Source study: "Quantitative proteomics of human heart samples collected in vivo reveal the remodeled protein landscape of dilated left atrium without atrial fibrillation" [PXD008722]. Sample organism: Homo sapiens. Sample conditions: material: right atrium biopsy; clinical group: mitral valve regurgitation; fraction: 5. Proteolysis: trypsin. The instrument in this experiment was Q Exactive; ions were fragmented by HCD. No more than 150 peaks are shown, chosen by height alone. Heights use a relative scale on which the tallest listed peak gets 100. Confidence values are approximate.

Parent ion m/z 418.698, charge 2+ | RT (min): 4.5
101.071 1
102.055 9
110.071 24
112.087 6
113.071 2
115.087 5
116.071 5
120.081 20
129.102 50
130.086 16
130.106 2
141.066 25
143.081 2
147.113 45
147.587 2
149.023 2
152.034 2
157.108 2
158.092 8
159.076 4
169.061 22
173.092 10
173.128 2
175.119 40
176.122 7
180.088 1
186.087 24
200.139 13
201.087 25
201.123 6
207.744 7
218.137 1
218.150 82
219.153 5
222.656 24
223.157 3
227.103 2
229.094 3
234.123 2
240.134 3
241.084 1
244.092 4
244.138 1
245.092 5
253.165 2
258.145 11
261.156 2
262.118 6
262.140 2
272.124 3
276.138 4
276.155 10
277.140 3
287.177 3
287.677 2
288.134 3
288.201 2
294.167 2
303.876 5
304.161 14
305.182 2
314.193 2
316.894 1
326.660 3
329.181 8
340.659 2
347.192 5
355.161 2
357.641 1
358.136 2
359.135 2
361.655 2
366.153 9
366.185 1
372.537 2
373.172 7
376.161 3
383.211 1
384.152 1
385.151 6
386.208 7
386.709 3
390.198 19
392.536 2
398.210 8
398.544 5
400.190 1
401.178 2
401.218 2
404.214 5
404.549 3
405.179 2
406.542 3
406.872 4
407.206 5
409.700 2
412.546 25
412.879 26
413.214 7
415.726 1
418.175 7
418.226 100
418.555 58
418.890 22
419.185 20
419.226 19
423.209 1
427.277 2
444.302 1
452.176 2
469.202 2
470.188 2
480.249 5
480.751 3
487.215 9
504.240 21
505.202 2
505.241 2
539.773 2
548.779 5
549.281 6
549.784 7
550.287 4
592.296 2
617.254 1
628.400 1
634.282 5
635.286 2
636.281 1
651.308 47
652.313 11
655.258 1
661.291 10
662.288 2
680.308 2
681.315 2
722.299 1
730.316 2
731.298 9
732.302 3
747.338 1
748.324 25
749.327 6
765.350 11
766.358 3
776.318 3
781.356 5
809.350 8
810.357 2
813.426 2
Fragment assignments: 102.055 E immonium, 120.081 F immonium, 129.102 y_1-H2O+, 130.086 y_1-NH3+, 130.106 y_1-H2O+ iso1, 147.113 y_1+, 158.092 a_2+, 169.061 b_2-NH3+, 186.087 b_2+, 258.145 y_2-H2O+, 276.155 y_2+, 358.136 int NNE, 373.172 y_3-NH3+, 376.161 int NFN, 390.198 y_3+, 487.215 y_4-NH3+, 504.240 y_4+, 505.202 int FNNE, 505.241 y_4+ iso1, 634.282 y_5-NH3+, 635.286 y_5-NH3+ iso1, 651.308 y_5+, 652.313 y_5+ iso1, 747.338 y_6-H2O+, 748.324 y_6-NH3+, 749.327 y_6-NH3+ iso1, 765.350 y_6+, 766.358 y_6+ iso1
Shortlist:
1) ANFNNEK | high, 99%
Matched intensity: 31%
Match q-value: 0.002
From protein: Acylphosphatase-1 (ACYP1, P07311)
Residues: 79-85
Organism: Homo sapiens
Observed mass: 835.381 Da
Residues whose order the peaks leave open: none